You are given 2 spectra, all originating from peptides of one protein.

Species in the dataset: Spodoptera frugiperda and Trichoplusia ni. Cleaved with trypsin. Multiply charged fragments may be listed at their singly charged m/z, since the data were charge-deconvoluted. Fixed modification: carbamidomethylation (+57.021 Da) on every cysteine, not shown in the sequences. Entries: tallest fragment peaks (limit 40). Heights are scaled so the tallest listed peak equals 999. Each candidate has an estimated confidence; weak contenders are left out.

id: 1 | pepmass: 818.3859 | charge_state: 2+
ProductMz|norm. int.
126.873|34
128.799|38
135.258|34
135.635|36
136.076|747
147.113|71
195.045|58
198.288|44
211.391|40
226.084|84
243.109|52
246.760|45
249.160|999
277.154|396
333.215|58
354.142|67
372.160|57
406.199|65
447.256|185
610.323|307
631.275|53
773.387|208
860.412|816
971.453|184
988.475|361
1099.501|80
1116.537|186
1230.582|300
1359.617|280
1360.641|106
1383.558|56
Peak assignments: 136.076 = imm(Y), 147.113 = y1, 243.109 = int. NQ, 249.160 = a2, 277.154 = b2, 333.215 = y3, 406.199 = b3, 447.256 = y4, 610.323 = y5, 631.275 = b5-NH3, 773.387 = y6, 860.412 = y7, 971.453 = y8-NH3, 988.475 = y8, 1099.501 = y9-NH3, 1116.537 = y9, 1230.582 = y10, 1359.617 = y11
Likeliest peptide: YLENQQSYYNSVK
Match confidence: very strong, 99%

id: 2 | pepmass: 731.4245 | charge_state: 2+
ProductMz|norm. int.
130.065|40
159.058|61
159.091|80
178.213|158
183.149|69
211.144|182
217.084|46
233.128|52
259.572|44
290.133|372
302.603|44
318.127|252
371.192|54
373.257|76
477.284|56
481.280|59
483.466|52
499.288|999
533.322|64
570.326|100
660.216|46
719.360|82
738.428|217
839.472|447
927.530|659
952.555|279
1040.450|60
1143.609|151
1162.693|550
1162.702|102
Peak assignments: 373.257 = y3, 533.322 = y9^2+, 738.428 = y6, 839.472 = y7, 952.555 = y8, 1162.693 = y10
Likeliest peptide: LGEPLLTHLDVVR
Match confidence: very strong, 99%

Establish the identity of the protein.
Uncharacterized protein LOC113505490 (LOC113505490, A0A7E5WV35, Trichoplusia ni).

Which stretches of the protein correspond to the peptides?
YLENQQSYYNSVK (199-211), LGEPLLTHLDVVR (959-971).

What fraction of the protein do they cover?
Residue count: 26 covered of 1176 total (2%).